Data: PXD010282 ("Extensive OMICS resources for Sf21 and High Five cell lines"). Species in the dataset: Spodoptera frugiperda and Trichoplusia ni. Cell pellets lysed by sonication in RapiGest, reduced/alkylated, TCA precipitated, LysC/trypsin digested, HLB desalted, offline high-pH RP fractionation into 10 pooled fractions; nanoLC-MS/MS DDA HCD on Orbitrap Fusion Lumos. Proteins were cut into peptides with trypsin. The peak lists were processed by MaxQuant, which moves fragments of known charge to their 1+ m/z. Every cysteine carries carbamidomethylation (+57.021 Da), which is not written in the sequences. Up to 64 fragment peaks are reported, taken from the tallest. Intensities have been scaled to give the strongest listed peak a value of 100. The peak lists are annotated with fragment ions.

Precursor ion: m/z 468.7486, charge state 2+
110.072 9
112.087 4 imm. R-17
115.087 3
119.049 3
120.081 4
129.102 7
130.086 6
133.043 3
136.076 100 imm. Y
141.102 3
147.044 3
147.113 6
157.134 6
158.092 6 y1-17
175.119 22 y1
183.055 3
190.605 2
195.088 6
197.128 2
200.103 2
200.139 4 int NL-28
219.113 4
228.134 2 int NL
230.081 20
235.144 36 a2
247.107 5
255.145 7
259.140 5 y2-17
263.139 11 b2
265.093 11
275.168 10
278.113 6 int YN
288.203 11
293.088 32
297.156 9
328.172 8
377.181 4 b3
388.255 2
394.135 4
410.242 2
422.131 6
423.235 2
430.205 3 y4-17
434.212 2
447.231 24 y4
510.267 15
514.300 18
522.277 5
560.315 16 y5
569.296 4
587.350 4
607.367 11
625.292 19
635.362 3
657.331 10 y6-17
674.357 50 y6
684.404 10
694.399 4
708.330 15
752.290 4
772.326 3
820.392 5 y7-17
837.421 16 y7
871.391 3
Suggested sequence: VYNLGNTR (prob. 0.99)
PTMs: none | Theoretical neutral mass: 935.4825 Da | Precursor mass error: +0.2 ppm | Share of listed intensity explained: 50% | Backbone bonds with an ion: 5 of 7 | Order taken from the database: G5-T7